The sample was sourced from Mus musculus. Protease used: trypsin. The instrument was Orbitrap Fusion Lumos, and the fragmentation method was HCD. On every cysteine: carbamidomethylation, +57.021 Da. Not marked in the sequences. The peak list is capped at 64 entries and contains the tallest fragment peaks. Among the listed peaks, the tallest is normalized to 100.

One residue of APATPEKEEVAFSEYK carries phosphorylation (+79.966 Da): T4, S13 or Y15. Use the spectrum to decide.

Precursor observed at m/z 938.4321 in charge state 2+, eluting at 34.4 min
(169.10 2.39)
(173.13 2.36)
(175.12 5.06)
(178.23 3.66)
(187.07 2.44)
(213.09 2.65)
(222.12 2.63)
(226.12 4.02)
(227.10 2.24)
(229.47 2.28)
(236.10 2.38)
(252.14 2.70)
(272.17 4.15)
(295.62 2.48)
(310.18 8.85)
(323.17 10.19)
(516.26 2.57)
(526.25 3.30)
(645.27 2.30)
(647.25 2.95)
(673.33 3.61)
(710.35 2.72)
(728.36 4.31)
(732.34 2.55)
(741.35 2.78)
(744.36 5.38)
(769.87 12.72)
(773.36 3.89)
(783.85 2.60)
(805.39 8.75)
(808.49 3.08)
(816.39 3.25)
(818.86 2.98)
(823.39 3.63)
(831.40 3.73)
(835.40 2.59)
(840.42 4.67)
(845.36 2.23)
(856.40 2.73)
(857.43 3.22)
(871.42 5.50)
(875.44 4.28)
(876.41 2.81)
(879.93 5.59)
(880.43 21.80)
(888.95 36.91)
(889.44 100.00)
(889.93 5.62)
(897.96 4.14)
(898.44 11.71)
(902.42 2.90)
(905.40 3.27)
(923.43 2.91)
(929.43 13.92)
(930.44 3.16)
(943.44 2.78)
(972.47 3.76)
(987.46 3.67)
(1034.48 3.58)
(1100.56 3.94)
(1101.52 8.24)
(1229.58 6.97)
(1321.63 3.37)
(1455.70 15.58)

T4 is the site: APAT(ph)PEKEEVAFSEYK. It is T4, and not S13, that fits y6+ at 744.36, y9+ at 1101.52 and y12+ at 1455.70. Supporting ion data: y2+ at 310.18, y9+ at 1101.52 and y12+ at 1455.70. Fit: T4, not Y15.

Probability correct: 0.99
Ion assignments:
prec-H3PO4++: 889.44
y12+: 1455.70
prec-H2O++: 929.43
y13-H3PO4++: 769.87
b4-H3PO4+: 323.17
y2+: 310.18
y14-H3PO4++: 805.39
y9+: 1101.52
y6+: 744.36
y12++: 728.36
y8+: 972.47
y4+: 526.25
b15-H3PO4++: 816.39
y13++: 818.86
b6+: 647.25
b3-H2O+: 222.12
b14++: 783.85
b2+: 169.10
internal PE: 227.10
y14-H2O++: 845.36